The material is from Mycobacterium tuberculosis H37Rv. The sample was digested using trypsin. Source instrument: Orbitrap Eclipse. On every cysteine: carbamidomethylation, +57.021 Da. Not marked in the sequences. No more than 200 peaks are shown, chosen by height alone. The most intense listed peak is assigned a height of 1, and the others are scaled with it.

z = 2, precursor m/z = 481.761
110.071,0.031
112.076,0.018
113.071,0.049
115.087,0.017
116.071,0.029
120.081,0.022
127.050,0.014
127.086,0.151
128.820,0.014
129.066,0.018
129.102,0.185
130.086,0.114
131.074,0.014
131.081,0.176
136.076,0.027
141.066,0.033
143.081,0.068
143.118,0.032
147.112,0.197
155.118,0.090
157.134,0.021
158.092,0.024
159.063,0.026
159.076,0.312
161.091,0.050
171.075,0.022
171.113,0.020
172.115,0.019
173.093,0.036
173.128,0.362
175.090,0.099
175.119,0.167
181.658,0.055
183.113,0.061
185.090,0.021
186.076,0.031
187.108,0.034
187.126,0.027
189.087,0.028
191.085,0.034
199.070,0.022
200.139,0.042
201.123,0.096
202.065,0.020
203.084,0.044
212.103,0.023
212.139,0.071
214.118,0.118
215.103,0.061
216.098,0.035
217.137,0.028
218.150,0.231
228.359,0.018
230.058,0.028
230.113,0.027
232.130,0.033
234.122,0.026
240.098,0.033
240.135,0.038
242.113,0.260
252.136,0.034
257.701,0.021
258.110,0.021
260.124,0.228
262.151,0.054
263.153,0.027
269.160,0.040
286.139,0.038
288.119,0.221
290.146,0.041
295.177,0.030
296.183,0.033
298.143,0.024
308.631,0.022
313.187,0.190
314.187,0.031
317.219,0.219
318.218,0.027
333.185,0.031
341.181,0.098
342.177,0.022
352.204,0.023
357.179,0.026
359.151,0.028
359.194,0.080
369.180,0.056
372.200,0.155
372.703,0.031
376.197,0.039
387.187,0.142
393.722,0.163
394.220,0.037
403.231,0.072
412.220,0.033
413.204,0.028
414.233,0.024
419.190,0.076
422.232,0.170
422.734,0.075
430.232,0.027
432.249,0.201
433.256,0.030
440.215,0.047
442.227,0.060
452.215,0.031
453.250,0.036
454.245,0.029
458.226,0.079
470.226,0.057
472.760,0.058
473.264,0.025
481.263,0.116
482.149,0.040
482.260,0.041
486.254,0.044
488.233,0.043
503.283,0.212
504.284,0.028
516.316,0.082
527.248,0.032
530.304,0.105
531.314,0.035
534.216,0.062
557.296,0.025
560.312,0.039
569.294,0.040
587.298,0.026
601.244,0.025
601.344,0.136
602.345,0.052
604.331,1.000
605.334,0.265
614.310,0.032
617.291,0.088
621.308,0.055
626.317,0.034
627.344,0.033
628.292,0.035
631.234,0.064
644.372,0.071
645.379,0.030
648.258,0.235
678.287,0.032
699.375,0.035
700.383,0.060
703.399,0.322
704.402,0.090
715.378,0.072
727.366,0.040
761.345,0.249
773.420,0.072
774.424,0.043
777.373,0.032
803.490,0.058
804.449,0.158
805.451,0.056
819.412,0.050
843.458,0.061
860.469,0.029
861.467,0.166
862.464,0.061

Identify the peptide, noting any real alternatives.
TGTVTADVAK [0.99]

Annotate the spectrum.
y1-H2O+: 129.10
y1-NH3+: 130.09
a2+: 131.08
b2-H2O+: 141.07
internal VA-CO: 143.12
y1+: 147.11
b2+: 159.08
internal VA: 171.11
internal TA: 173.09
internal DV-CO: 187.11
y2-H2O+: 200.14
y2-NH3+: 201.12
internal DV: 215.10
y2+: 218.15
a3+: 232.13
b3-H2O+: 242.11
b3+: 260.12
internal ADV: 286.14
internal TAD: 288.12
y3+: 317.22
b4-H2O+: 341.18
y7++: 352.20
internal ADVA: 357.18
b4+: 359.19
internal VTAD: 387.19
y8-H2O++: 393.72
y8-H2O++ isotope: 394.22
y4-H2O+: 414.23
y9-H2O++: 422.23
y9-H2O++ isotope: 422.73
y4+: 432.25
y4+ isotope: 433.26
b5-H2O+: 442.23
parent-H2O++: 472.76
parent-H2O++ isotope: 473.26
y5-NH3+: 486.25
y5+: 503.28
y5+ isotope: 504.28
y6-NH3+: 587.30
y6+: 604.33
y6+ isotope: 605.33
b7-H2O+: 628.29
y7+: 703.40
y7+ isotope: 704.40
b8-H2O+: 727.37
y8+: 804.45
y8+ isotope: 805.45
y9-H2O+: 843.46
y9+: 861.47
y9+ isotope: 862.46
Likely co-fragmented peptide: AASMAGAQVR (2+, m/z 481.25): b2+ 143.08, y1+ 175.12, b3+ 230.11, y5+ 530.30, y6+ 601.34, y8+ 819.41